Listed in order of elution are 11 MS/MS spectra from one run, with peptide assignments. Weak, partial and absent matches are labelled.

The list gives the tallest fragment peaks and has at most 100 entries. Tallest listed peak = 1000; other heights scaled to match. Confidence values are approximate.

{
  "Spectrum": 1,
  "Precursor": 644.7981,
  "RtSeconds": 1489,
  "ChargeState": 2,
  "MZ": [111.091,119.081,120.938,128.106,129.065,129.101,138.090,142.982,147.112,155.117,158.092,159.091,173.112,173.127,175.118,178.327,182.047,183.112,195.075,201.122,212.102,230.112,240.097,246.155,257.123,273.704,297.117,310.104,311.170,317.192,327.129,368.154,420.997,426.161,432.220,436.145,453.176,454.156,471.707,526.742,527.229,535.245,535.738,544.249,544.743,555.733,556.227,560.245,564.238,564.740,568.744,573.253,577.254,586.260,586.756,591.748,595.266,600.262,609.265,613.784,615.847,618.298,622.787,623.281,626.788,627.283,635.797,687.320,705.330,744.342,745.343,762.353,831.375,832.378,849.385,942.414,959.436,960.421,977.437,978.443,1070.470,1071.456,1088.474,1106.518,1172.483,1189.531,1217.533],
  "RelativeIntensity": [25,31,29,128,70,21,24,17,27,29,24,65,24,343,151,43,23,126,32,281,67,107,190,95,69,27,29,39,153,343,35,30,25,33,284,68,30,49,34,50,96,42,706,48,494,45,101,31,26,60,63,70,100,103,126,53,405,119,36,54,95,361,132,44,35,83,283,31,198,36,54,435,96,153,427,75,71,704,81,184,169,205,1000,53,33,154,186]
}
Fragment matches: 175.118 y1 +R | 246.155 y2 +A | 317.192 y3 +A | 432.220 y4 +D | 618.298 y5 +W | 705.330 y6 +S | 762.353 y7 +G | 849.385 y8 +S | 960.421 y9 +Q[Ammonia-loss] | 1088.474 y10 +Q | 544.743 y10(2+) | 1189.531 y11 +T | 595.266 y11(2+) | 201.122 b2 +VT | 158.092 y1-NH3 | 687.320 y6-H2O | 744.342 y7-H2O | 831.375 y8-H2O | 942.414 y9-H2O | 471.707 y9-H2O(2+) | 1070.470 y10-H2O | 1071.456 y10-NH3 | 535.738 y10-H2O(2+) | 1172.483 y11-NH3 | 586.260 y11-H2O(2+) | 586.756 y11-NH3(2+) | 183.112 b2-H2O | 311.170 b3-H2O | 173.127 a2 | 635.797 parent-H2O(2+) | 212.102 internal QQ[Ammonia-loss]-CO | 230.112 internal TQ | 240.097 internal QQ[Ammonia-loss] | 327.129 internal QQ[Ammonia-loss]S | 159.091 imm W
Candidate: VTQQ[Ammonia-loss]SGSWDAAR (moderate, 70%)

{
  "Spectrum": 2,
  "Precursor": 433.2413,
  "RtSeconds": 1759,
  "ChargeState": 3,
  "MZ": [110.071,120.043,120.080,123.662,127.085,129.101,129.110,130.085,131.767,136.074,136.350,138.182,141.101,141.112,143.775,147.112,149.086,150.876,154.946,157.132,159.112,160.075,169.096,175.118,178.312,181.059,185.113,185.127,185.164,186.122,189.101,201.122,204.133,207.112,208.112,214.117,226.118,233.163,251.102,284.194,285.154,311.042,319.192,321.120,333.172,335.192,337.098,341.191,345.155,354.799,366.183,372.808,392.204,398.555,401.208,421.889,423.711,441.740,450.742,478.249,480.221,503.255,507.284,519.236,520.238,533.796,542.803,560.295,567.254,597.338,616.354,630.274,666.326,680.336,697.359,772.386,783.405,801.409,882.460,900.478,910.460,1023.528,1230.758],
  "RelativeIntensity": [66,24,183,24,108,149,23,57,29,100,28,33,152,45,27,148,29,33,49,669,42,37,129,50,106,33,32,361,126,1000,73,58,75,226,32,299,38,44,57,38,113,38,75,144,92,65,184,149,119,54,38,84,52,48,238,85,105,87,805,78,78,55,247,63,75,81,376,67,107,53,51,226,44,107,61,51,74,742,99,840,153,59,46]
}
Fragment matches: 147.112 y1 +K | 204.133 y2 +G | 341.191 y3 +H | 478.249 y4 +H | 801.409 y7 +GH[Oxidation]L | 401.208 y7(2+) | 900.478 y8 +V | 450.742 y8(2+) | 507.284 y9(2+) +I | 542.803 y10(2+) +A | 214.117 b2 +NV | 285.154 b3 +A | 129.101 y1-H2O | 130.085 y1-NH3 | 186.122 a2 | 157.132 internal AI-CO | 185.127 internal AI | 284.194 internal VAI | 110.071 imm H
Candidate: NVAIVGH[Oxidation]LHHGK (moderate, 70%)

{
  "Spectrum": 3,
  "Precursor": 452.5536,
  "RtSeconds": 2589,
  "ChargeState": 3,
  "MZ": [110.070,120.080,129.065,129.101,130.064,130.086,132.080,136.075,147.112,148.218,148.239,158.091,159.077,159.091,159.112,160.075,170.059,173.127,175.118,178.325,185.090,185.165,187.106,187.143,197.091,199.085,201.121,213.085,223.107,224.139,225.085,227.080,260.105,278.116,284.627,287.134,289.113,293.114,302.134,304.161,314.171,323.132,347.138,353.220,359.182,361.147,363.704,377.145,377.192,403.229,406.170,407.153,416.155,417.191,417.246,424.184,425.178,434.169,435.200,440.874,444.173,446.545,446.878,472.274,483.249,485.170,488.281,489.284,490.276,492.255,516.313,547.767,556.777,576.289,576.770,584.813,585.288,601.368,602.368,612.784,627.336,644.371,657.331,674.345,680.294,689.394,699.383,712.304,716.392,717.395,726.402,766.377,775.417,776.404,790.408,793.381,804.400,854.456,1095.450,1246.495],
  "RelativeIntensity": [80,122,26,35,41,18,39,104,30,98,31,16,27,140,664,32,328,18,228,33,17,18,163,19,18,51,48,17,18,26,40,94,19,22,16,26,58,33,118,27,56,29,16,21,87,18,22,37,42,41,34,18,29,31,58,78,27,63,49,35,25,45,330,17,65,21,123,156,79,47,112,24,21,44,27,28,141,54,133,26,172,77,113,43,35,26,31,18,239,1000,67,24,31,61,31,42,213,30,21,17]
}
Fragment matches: 175.118 y1 +R | 377.192 y2 +W[Oxidation] | 490.276 y3 +I | 627.336 y4 +H | 314.171 y4(2+) | 726.402 y5 +V | 363.704 y5(2+) | 854.456 y6 +Q | 492.255 y7(2+) +E | 556.777 y8(2+) +E | 585.288 y9(2+) +G | 158.091 y1-NH3 | 359.182 y2-H2O | 483.249 y7-H2O(2+) | 547.767 y8-H2O(2+) | 576.770 y9-NH3(2+) | 425.178 b7-NH3(2+) | 446.545 parent-H2O(3+) | 446.878 parent-NH3(3+) | 444.173 internal GEEQ | 110.070 imm H | 159.091 imm W
Candidate: WGEEQVHIW[Oxidation]R (high, 90%)
Formula: C62H86N18O17
Backbone bonds with an ion: 9 of 9

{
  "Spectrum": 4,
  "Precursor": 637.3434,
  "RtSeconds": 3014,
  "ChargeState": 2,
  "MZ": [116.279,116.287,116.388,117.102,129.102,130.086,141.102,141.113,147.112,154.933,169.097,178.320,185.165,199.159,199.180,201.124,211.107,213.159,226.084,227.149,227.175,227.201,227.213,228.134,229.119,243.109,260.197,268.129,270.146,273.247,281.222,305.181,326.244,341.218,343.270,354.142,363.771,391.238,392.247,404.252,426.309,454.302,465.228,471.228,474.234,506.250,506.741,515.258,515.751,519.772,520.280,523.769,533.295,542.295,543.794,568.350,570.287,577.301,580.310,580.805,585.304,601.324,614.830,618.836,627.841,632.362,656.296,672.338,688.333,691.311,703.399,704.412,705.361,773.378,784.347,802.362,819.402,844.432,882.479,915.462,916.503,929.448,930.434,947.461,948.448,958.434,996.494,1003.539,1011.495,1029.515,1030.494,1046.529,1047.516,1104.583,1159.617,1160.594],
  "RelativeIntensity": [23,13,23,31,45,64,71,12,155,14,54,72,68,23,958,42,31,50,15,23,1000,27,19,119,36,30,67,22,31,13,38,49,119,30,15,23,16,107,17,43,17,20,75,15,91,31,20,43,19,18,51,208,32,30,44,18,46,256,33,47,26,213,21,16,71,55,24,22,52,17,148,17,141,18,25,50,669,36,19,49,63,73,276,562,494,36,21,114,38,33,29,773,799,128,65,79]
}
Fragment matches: 147.112 y1 +K | 260.197 y2 +L | 391.238 y3 +M | 520.280 y4 +E | 577.301 y5 +G | 705.361 y6 +Q | 819.402 y7 +N | 947.461 y8 +Q | 474.234 y8(2+) | 1046.529 y9 +V | 523.769 y9(2+) | 1159.617 y10 +L | 580.310 y10(2+) | 227.175 b2 +LL | 326.244 b3 +V | 454.302 b4 +Q | 568.350 b5 +N | 129.102 y1-H2O | 130.086 y1-NH3 | 688.333 y6-NH3 | 929.448 y8-H2O | 930.434 y8-NH3 | 465.228 y8-H2O(2+) | 515.258 y9-NH3(2+) | 199.180 a2 | 426.309 a4 | 627.841 parent-H2O(2+) | 185.165 internal LV-CO | 213.159 internal LV | 228.134 internal VQ | 243.109 internal QN | 341.218 internal LVQ
Candidate: LLVQNQGEMLK at M+1 (high, 90%)
Formula: C55H97N15O17S
Backbone bonds with an ion: 10 of 10

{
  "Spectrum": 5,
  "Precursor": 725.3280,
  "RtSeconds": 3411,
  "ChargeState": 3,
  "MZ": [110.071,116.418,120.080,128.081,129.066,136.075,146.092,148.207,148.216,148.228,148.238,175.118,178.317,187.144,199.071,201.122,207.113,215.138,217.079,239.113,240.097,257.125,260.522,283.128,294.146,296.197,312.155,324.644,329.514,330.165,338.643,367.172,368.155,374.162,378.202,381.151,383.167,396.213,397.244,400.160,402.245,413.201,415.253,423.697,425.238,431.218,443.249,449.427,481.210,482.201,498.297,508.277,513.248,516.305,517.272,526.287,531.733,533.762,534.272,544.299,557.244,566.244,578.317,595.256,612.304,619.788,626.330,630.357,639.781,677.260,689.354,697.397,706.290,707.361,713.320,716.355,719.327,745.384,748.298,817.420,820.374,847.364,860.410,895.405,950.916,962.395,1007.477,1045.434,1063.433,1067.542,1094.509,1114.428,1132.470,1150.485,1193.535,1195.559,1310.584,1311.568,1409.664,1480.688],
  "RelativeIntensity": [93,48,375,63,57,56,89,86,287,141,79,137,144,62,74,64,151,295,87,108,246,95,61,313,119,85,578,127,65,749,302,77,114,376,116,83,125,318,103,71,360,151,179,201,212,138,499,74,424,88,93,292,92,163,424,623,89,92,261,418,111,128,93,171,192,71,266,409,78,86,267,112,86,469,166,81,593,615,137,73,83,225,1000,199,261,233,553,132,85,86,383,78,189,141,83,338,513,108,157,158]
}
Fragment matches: 175.118 y1 +R | 402.245 y3 +LN | 517.272 y4 +D | 630.357 y5 +L | 745.384 y6 +D | 860.410 y7 +D | 1007.477 y8 +F | 1094.509 y9 +S | 1195.559 y10 +T | 1310.584 y11 +D | 1409.664 y12 +V | 1480.688 y13 +A | 895.405 y16(2+) +N[Deamidated]GH | 257.125 b2 +QQ | 383.167 b7(2+) | 950.916 y17-NH3(2+) | 239.113 b2-H2O | 240.097 b2-NH3 | 367.172 b3-H2O | 368.155 b3-NH3 | 482.201 b4-H2O | 677.260 b6-NH3 | 338.643 b6-H2O(2+) | 748.298 b7-NH3 | 374.162 b7-H2O(2+) | 847.364 b8-NH3 | 423.697 b8-H2O(2+) | 962.395 b9-NH3 | 481.210 b9-H2O(2+) | 1063.433 b10-NH3 | 531.733 b10-H2O(2+) | 706.290 b13-H2O(2+) | 719.327 parent-H2O(3+) | 199.071 internal DT-H2O | 217.079 internal DT | 381.151 internal N[Deamidated]GHA | 110.071 imm H | 120.080 imm F
Candidate: QQQN[Deamidated]GHAVDTSFDDLDLNR (high, 90%)
Formula: C89H136N28O36
Backbone bonds with an ion: 14 of 18

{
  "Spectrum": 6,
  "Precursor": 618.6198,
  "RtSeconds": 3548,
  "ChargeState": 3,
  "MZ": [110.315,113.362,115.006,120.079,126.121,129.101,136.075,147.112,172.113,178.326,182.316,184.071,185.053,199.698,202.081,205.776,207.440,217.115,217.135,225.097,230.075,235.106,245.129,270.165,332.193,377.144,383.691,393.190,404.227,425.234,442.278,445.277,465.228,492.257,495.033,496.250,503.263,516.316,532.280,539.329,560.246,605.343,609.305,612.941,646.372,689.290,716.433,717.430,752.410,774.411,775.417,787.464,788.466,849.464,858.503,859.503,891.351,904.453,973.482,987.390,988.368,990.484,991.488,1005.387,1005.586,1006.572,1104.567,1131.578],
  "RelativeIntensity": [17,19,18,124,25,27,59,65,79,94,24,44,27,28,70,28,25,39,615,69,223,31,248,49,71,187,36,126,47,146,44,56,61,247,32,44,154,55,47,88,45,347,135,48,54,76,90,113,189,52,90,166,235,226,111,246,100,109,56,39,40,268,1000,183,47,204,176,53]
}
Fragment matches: 393.190 y3 +MSR | 492.257 y4 +V | 605.343 y5 +I | 752.410 y6 +F | 849.464 y7 +P | 425.234 y7(2+) | 225.097 b2 +SH | 560.246 b5 +TYA | 689.290 b6 +E | 891.351 b8 +SD | 1005.387 b9 +N | 988.368 b9-NH3 | 612.941 parent-NH3(3+) | 120.079 imm F | 136.075 imm Y
Candidate: SHTYAESDNPFIVMSR (very high, 99%)
Formula: C80H120N22O27S
Backbone bonds with an ion: 9 of 15

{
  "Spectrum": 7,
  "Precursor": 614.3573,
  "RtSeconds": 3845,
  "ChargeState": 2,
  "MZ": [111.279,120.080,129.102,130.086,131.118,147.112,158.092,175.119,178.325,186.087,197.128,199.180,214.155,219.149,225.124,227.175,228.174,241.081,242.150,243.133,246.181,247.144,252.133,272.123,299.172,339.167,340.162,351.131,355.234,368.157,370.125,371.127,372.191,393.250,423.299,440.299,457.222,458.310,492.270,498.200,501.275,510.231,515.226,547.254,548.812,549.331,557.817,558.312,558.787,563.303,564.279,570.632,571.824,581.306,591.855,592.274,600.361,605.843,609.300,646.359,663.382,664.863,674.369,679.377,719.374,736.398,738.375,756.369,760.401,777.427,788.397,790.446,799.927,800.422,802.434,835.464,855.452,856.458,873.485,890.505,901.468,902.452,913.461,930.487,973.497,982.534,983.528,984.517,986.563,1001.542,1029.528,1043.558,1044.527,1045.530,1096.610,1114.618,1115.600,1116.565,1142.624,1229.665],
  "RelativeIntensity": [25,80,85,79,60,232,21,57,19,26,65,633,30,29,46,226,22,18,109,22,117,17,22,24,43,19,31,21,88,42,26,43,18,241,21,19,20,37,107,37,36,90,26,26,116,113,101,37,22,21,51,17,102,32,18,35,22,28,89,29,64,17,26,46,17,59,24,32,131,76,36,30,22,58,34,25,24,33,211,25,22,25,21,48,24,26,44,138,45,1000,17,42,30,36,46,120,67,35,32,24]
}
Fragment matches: 147.112 y1 +K | 246.181 y2 +V | 393.250 y3 +F | 663.382 y6 +NGV | 760.401 y7 +N[Ammonia-loss] | 873.485 y8 +I | 1001.542 y9 +Q | 501.275 y9(2+) | 1114.618 y10 +L | 557.817 y10(2+) | 227.175 b2 +LL | 355.234 b3 +Q | 679.377 b6 +IN[Ammonia-loss]N | 736.398 b7 +G | 835.464 b8 +V | 982.534 b9 +F | 129.102 y1-H2O | 130.086 y1-NH3 | 646.359 y6-NH3 | 372.191 y7-NH3(2+) | 856.458 y8-NH3 | 984.517 y9-NH3 | 719.374 b7-NH3 | 199.180 a2 | 605.843 parent-NH3(2+) | 214.155 internal LQ-CO | 219.149 internal VF-CO | 242.150 internal LQ | 247.144 internal VF | 339.167 internal QIN[Ammonia-loss] | 368.157 internal N[Ammonia-loss]NGV | 120.080 imm F
Candidate: LLQIN[Ammonia-loss]NGVFVK (moderate, 65%)

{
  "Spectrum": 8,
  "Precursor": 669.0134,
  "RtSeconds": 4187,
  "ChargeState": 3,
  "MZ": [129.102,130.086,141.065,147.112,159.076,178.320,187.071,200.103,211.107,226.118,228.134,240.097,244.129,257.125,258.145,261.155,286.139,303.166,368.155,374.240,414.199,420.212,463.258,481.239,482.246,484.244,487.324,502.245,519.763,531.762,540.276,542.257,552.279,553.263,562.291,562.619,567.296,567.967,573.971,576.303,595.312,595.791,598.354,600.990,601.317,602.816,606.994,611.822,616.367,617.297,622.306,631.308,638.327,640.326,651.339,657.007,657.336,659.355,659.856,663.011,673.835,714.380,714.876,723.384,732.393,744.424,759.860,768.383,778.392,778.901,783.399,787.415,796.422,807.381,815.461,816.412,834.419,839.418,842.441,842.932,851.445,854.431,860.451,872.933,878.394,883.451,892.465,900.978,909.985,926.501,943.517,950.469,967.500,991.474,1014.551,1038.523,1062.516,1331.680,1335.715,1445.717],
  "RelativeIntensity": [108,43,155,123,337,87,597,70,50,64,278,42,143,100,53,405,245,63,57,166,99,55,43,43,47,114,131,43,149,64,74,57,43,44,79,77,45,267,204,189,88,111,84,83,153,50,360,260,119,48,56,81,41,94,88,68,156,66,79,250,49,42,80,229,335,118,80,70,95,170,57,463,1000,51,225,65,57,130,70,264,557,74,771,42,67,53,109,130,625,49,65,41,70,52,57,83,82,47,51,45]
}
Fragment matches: 147.112 y1 +K | 261.155 y2 +N | 374.240 y3 +I | 487.324 y4 +L | 640.326 y5 +E[Cation:Al] | 768.383 y6 +Q | 839.418 y7 +A | 420.212 y7(2+) | 484.244 y8(2+) +Q | 1038.523 y9 +A | 519.763 y9(2+) | 576.303 y10(2+) +L | 611.822 y11(2+) +A | 1335.715 y12 +L | 732.393 y13(2+) +Q | 796.422 y14(2+) +Q | 860.451 y15(2+) +Q | 573.971 y15(3+) | 909.985 y16(2+) +V | 606.994 y16(3+) | 187.071 b2 +GE | 286.139 b3 +V | 414.199 b4 +Q | 542.257 b5 +Q | 783.399 b7 +QL | 854.431 b8 +A | 129.102 y1-H2O | 130.086 y1-NH3 | 244.129 y2-NH3 | 567.296 y10-H2O(2+) | 602.816 y11-H2O(2+) | 659.355 y12-H2O(2+) | 659.856 y12-NH3(2+) | 723.384 y13-H2O(2+) | 787.415 y14-H2O(2+) | 851.445 y15-H2O(2+) | 900.978 y16-H2O(2+) | 159.076 a2 | 258.145 a3 | 663.011 parent-H2O(3+) | 200.103 internal AQ | 228.134 internal VQ | 257.125 internal QQ
Candidate: GEVQQQLALAQAQELINK, carrying an aluminium ion in place of three protons (+23.958 Da) at an undetermined site (high, 90%)

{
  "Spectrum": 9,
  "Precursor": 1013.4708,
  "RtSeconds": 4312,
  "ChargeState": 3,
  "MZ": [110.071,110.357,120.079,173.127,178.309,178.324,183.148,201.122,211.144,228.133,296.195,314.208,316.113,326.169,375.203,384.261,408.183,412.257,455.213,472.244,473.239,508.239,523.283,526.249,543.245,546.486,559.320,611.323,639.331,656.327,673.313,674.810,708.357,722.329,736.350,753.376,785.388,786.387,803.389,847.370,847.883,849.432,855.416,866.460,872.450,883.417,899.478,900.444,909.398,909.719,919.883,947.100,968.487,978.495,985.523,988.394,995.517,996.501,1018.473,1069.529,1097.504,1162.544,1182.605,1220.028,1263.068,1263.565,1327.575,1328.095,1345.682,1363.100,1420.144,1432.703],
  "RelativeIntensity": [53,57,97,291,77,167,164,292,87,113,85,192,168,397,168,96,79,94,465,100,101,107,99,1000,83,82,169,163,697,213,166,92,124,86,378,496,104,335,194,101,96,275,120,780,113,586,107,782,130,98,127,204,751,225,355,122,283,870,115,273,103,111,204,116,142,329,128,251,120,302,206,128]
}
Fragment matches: 968.487 y8 | 1069.529 y9 +T | 1182.605 y10 +I | 1345.682 y11 +Y | 1432.703 y12 +S | 785.388 y13(2+) +H | 1018.473 y17(2+) | 1097.504 y19(2+) +SA | 1263.068 y22(2+) +SDE | 1327.575 y23(2+) +E | 1363.100 y24(2+) +A | 201.122 b2 +SL | 314.208 b3 +I | 847.370 b16(2+) | 708.357 y12-NH3(2+) | 883.417 y15-H2O(2+) | 296.195 b3-H2O | 919.883 b17-H2O(2+) | 173.127 a2 | 110.071 imm H | 120.079 imm F | 1263.565 y22(2+)+i
Candidate: SLIAESDESAHDVDHSYITPSVAEYFR (high, 90%)
Formula: C133H196N34O48
Backbone bonds with an ion: 12 of 26

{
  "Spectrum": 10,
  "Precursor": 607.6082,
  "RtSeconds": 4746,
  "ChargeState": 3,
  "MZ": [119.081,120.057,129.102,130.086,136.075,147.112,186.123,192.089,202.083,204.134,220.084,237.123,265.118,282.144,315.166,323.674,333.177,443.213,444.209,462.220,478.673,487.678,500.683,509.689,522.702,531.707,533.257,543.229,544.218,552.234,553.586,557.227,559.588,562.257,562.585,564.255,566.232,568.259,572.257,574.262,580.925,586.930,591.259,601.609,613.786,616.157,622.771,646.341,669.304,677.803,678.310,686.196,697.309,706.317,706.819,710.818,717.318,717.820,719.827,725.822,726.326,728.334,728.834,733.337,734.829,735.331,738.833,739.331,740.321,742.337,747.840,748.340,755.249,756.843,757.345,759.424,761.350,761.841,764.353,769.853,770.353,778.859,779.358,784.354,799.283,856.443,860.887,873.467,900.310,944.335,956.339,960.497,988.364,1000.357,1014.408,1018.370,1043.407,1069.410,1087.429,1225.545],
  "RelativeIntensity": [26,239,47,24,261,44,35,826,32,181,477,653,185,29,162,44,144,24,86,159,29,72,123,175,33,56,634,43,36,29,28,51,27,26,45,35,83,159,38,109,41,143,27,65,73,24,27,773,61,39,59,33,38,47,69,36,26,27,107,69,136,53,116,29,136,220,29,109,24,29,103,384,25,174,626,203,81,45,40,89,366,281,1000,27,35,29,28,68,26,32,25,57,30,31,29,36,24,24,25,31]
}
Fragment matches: 147.112 y1 +K | 204.134 y2 +G | 333.177 y3 +E | 462.220 y4 +E | 533.257 y5 +A | 646.341 y6 +L | 323.674 y6(2+) | 759.424 y7 +I | 873.467 y8 +N | 960.497 y9 +S | 677.803 y12(2+) +E[Cation:Fe]VI | 728.334 y13(2+) +T | 778.859 y14(2+) +T | 265.118 b2 +TY | 129.102 y1-H2O | 130.086 y1-NH3 | 186.123 y2-H2O | 315.166 y3-H2O | 444.209 y4-H2O | 856.443 y8-NH3 | 769.853 y14-H2O(2+) | 237.123 a2 | 601.609 parent-H2O(3+) | 443.213 internal LAEE | 136.075 imm Y | 678.310 y12(2+)+i
Candidate: TYTTEVISNILAEEGK plus an iron(III) ion in place of three protons (+52.911 Da), site not determined (high, 90%)

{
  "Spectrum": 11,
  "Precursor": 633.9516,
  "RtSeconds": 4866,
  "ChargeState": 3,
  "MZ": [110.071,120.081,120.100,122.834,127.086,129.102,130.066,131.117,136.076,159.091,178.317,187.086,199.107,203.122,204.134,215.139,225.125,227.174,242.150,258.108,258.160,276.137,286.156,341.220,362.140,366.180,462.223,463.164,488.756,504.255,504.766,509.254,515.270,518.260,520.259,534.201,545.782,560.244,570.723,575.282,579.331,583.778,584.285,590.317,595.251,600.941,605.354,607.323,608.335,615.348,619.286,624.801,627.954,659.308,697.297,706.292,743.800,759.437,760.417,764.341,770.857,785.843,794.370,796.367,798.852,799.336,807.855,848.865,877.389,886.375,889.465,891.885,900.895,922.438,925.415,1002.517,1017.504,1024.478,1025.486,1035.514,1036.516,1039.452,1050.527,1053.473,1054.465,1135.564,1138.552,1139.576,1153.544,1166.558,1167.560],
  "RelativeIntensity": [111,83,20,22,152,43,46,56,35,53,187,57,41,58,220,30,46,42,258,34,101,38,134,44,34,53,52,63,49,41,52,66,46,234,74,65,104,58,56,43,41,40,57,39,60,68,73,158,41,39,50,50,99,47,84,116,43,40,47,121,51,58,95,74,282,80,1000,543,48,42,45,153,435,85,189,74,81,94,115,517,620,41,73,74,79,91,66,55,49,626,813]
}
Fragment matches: 204.134 y2 +GK | 590.317 y6 | 760.417 y8 +GL | 889.465 y9 +E | 764.341 y14(2+) | 807.855 y15(2+) +S | 900.895 y16(2+) +W | 286.156 b2 +VW | 129.102 y1-H2O | 798.852 y15-H2O(2+) | 799.336 y15-NH3(2+) | 891.885 y16-H2O(2+) | 258.160 a2 | 627.954 parent-H2O(3+) | 159.091 imm W
Candidate: VWSWEGEVEGLTVADGK with a calcium ion in place of two protons (+37.947 Da); the site is not settled (low, 40%)

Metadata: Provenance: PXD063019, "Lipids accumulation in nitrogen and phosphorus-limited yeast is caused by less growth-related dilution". Organisms in this study: Yarrowia lipolytica and Rhodotorula toruloides. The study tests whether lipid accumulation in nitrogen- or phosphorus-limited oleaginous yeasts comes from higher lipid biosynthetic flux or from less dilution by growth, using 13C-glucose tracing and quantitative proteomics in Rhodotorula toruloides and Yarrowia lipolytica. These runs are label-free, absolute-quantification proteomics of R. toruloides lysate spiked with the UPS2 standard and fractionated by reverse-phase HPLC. Experimental condition: strain: IFO0880; material: cells; method: label-free data-dependent acquisition, Orbitrap Fusion Lumos. Protein cleavage by trypsin. Fragmented by HCD.